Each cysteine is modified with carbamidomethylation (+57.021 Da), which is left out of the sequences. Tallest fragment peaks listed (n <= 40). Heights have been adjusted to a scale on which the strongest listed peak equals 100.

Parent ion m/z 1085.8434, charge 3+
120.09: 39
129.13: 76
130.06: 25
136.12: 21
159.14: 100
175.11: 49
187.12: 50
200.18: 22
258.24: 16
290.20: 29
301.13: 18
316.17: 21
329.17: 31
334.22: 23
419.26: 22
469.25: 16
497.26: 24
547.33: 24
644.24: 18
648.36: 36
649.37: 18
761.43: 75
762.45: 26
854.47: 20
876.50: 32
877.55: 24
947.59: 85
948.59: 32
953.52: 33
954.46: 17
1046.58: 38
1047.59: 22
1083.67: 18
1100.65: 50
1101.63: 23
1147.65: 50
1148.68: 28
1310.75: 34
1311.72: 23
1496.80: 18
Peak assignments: [(175.11, "y1 +R"), (290.20, "y2 +D"), (419.26, "y3 +E"), (547.33, "y4 +K"), (648.36, "y5 +T"), (761.43, "y6 +I"), (876.50, "y7 +D"), (947.59, "y8 +A"), (1046.58, "y9 +V"), (1147.65, "y10 +T"), (1310.75, "y11 +Y"), (1496.80, "y13 +GE"), (200.18, "b3 +AAG"), (329.17, "b4 +E"), (854.47, "b9"), (953.52, "b10 +V"), (1100.65, "b11 +F"), (644.24, "b12 2+ +W"), (301.13, "a4"), (120.09, "imm. F"), (136.12, "imm. Y"), (159.14, "imm. W"), (649.37, "y5 13C"), (762.45, "y6 13C"), (948.59, "y8 13C"), (954.46, "b10 13C"), (1047.59, "y9 13C"), (1101.63, "b11 13C"), (1148.68, "y10 13C"), (1311.72, "y11 13C")]
Matches:
- AAGEKPENGVFWESAGEGEYTVADITKEDR (prob. 0.99)
Molecular formula: C141H211N37O52
Calculated monoisotopic mass: 3254.5004 Da
Mass error: +2.5 ppm
Cleavages seen: 18 of 29
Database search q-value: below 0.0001
From protein: Chaperone protein HtpG (htpG, P0A6Z5)
Location: 143-172
Species: Escherichia coli
Residues whose order the peaks leave open: A1-G3, K5-G9, E13-E17, G18-E19

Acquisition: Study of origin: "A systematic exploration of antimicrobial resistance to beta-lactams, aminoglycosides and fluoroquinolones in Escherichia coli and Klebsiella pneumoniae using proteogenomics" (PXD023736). In terms of species, the sample is from Escherichia coli. The sample: material: cell pellet; medium: Mueller-Hinton II broth; time: overnight culture. The protease here was trypsin. Measured on Orbitrap Fusion Lumos (HCD). The fragment scans are low resolution (about ±0.5 m/z).